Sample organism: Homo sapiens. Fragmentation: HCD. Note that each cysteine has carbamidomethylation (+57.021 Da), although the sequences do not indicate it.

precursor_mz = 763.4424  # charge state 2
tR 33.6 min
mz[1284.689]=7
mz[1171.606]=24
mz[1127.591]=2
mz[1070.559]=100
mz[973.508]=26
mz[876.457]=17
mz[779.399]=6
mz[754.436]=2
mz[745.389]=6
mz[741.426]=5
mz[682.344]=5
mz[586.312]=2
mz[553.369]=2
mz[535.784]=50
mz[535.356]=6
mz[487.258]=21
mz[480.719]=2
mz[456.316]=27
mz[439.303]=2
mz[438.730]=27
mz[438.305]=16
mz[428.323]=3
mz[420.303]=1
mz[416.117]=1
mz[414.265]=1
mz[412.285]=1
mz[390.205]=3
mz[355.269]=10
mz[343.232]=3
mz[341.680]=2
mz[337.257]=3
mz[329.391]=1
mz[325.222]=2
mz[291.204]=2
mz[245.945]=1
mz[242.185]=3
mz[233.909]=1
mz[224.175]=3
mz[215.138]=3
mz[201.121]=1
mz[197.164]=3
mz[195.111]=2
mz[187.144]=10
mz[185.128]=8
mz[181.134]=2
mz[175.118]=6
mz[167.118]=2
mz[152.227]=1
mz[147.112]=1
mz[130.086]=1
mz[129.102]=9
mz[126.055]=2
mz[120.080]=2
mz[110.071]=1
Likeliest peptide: KLITPPPPPPSPER, 99%
Modifications: none | Elemental formula: C71H116N18O19 | Matched intensity: 86% | Backbone bonds with an ion: 8 of 13 | Protein match: Proline-rich protein 11 (PRR11, Q96HE9) | Taxon: Homo sapiens | Neutral mass: 1524.870 Da | Order not fixed by the main ion series: K1-L2, P9-E13
Peak labels: 167.118 internal-PP-CO | 175.118 y1 | 187.144 internal-IT-CO | 195.111 internal-PP | 215.138 internal-IT | 224.175 b2-H2O | 242.185 b2 | 337.257 b3-H2O | 355.269 b3 | 390.205 y7^2 | 428.323 a4 | 438.305 b4-H2O | 438.730 y8^2 | 456.316 b4 | 487.258 y9^2 | 535.356 b5-H2O | 535.784 y10^2 | 553.369 b5 | 586.312 y11^2 | 682.344 y6 | 754.436 precursor-H2O^2 | 779.399 y7 | 876.457 y8 | 973.508 y9 | 1070.559 y10 | 1171.606 y11 | 1284.689 y12